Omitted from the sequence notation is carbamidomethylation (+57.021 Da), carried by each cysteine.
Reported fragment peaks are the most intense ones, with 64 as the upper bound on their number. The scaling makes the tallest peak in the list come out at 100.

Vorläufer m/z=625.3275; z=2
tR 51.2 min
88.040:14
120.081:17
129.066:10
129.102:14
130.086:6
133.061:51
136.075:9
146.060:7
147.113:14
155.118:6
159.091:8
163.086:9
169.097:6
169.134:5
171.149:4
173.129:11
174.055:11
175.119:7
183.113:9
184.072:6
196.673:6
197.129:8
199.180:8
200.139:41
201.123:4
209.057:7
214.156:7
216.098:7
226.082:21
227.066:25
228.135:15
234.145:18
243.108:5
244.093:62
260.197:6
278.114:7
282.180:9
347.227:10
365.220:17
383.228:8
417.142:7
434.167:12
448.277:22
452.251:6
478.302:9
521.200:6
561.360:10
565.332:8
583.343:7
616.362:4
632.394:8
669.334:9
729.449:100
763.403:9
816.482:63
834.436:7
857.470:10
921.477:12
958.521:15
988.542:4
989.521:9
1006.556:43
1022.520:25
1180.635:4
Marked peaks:
- 147.113: y1 +K
- 260.197: y2 +L
- 616.362: y5 +IQD
- 763.403: y6 +M[+15.9949]
- 834.436: y7 +A
- 921.477: y8 +S
- 1022.520: y9 +T
- 228.135: b2 +NL
- 129.102: y1-H2O
- 130.086: y1-NH3
- 857.470: y8-CH4SO
- 958.521: y9-CH4SO
- 200.139: a2
- 88.040: immonium D
Best candidate: NLTSAM[+15.9949]IQDLK - very high, 99%
Calculated monoisotopic mass: 1248.6384 Da; Mass error: +1.6 ppm; From protein: Transcription factor RfeG (SMACR_05387, A0A8S8ZQR4); Protein's organism: Sordaria macrospora; Precursor neutral mass: 1248.640 Da

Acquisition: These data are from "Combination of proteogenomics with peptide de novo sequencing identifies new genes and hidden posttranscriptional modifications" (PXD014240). Organism(s): Sordaria macrospora. Recorded for this sample: strain: R19027 (wild type); genotype: wild type; genome: PRJNA391581; material: mycelium; time: 7 days; medium: BMM liquid medium; method: trypsin digestion, pH 8. The protease used was trypsin.